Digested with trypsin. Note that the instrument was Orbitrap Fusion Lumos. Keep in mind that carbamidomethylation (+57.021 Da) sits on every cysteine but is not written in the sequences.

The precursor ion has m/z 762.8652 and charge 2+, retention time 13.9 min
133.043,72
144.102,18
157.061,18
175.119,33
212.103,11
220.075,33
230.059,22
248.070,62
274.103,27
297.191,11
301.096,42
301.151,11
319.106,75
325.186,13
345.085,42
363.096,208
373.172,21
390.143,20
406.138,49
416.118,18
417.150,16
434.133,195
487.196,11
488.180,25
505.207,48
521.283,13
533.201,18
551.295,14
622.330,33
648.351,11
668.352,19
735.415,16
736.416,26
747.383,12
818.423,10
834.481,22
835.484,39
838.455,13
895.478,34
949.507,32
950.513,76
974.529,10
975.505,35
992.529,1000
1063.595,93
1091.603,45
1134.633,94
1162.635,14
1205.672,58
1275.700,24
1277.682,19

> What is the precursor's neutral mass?
Evaluating 2 × (m/z − 1.00728) gives 1523.716 Da.

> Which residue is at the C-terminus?
Arginine, written R.

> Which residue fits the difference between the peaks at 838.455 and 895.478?
They sit 57.023 apart, and that matches glycine (G) (residue mass 57.021).

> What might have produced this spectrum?
  CSDAVPGGLFGFAAR (0.99)

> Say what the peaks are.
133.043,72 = a(1)+
144.102,18 = n/a
157.061,18 = n/a
175.119,33 = y(1)+
212.103,11 = internal-PGG
220.075,33 = a(2)+
230.059,22 = b(2)-H2O+
248.070,62 = b(2)+
274.103,27 = internal-SDA
297.191,11 = n/a
301.096,42 = n/a
301.151,11 = n/a
319.106,75 = n/a
325.186,13 = internal-AVPG
345.085,42 = b(3)-H2O+
363.096,208 = b(3)+
373.172,21 = internal-SDAV
390.143,20 = n/a
406.138,49 = a(4)+
416.118,18 = n/a
417.150,16 = n/a
434.133,195 = b(4)+
487.196,11 = n/a
488.180,25 = n/a
505.207,48 = a(5)+
521.283,13 = y(5)+
533.201,18 = b(5)+
551.295,14 = n/a
622.330,33 = n/a
648.351,11 = n/a
668.352,19 = y(6)+
735.415,16 = n/a
736.416,26 = n/a
747.383,12 = n/a
818.423,10 = n/a
834.481,22 = n/a
835.484,39 = n/a
838.455,13 = y(8)+
895.478,34 = y(9)+
949.507,32 = n/a
950.513,76 = n/a
974.529,10 = n/a
975.505,35 = y(10)-NH3+
992.529,1000 = y(10)+
1063.595,93 = n/a
1091.603,45 = y(11)+
1134.633,94 = n/a
1162.635,14 = y(12)+
1205.672,58 = n/a
1275.700,24 = n/a
1277.682,19 = n/a

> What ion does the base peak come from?
m/z 992.529 is identified as y(10)+, representing the last 10 residues (PGGLFGFAAR), charge 1+.